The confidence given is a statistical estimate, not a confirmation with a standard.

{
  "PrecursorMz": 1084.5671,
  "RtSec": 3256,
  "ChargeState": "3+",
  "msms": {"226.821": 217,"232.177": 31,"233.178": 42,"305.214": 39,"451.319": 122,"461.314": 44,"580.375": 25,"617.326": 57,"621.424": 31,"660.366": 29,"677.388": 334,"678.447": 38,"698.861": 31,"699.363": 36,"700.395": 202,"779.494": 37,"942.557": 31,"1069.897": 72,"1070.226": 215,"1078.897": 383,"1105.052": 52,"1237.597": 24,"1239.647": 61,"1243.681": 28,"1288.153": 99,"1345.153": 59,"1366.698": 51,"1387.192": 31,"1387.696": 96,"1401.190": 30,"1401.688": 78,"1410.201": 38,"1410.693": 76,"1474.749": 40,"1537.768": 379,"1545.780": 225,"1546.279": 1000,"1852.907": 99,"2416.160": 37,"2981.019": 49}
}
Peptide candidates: {"[+304.2071]-RTDAQNTAAYIGNGDRAETYTGGLK[+304.2071]": "99%"}
Modified residues: a TMTpro tag on the N-terminus and a TMTpro tag on K25 | Monoisotopic mass: 3250.6828 Da | Precursor error: -1.0 ppm | Share of listed intensity explained: 42% | Backbone bonds with an ion: 12 of 24 | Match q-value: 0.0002
Interpreted peaks: tag ion 305.214, y1 451.319, b1 461.314, b9^2 617.326, y3 621.424, b3-NH3 660.366, b3 677.388, y4 678.447, b10^2 698.861, b10^2 13C 699.363, y10^2 700.395, y5 779.494, y6 942.557, prec-NH3^3 1078.897, b18^2 1105.052, y9 1243.681, y22^2 1288.153, y24-H2O^2 1387.192, y24-H2O^2 13C 1387.696, b24^2 1401.190, b24^2 13C 1401.688, b15 1852.907

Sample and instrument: The proteins had been digested by trypsin. Mass spectrometer: Orbitrap Fusion Lumos.